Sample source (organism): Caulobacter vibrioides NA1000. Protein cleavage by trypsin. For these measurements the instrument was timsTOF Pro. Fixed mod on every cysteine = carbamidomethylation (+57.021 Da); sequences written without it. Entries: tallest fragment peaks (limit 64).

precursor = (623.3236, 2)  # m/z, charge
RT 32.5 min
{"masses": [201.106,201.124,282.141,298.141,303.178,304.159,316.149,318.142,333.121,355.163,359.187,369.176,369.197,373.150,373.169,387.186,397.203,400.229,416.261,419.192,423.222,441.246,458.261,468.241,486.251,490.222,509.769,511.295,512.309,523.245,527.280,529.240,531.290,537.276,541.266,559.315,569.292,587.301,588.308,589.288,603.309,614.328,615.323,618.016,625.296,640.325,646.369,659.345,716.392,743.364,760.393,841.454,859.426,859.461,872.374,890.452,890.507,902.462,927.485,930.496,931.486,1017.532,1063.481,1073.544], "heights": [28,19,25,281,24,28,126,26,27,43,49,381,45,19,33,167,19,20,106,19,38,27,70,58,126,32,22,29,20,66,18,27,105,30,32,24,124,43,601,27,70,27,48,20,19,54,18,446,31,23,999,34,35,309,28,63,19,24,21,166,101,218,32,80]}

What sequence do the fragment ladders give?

The precursor has m/z 623.3236 and charge 2+, which gives a neutral mass of 1244.633 Da.

y series (read from the C-terminus; start 19.018, water plus a proton):
y ion 303.178: +284.160 = a gap (could be Q + R, in either order)
y ion 416.261: +113.083 = L/I
y ion 531.290: +115.029 = D
y ion 588.308: +57.018 = G
y ion 659.345: +71.037 = A
y ion 760.393: +101.048 = T
y ion 859.461: +99.068 = V
y ion 930.496: +71.035 = A
y ion 1017.532: +87.036 = S
From the last y ion to the intact peptide (MH+): 228.11 = a gap (could be D + L/I, or E + V, or M + P, in either order)

b ladder as read from the N-terminus, with a proton (1.007) as the base:
b ion 316.149: +315.142 = a gap (could be E + W, in either order)
b ion 387.186: +71.037 = A
b ion 486.251: +99.065 = V
b ion 587.301: +101.050 = T

From these steps alone: <gap 228.11>SAVTAGDL<gap 284.160>. Mass does not tell L from I, so L stands for either.

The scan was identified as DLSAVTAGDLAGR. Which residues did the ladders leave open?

- DL: calculated 228.111, observed 228.11
- AGR: calculated 284.160, observed 284.160
Peptide mass: 1244.636 Da (calculated).

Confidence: 0.99
Fragment ions: 760.393 (y8); 588.308 (y6); 659.345 (y7); 369.176 (b4-18); 859.461 (y9); 298.141 (b3-18); 1017.532 (y11); 387.186 (b4); 930.496 (y10); 486.251 (b5); 316.149 (b3); 569.292 (b6-18); 416.261 (y4); 531.290 (y5); 458.261 (a5); 468.241 (b5-18); 640.325 (b7-18); 587.301 (b6); 841.454 (y9-18); 303.178 (y3); 743.364 (y8-17); 201.124 (a2)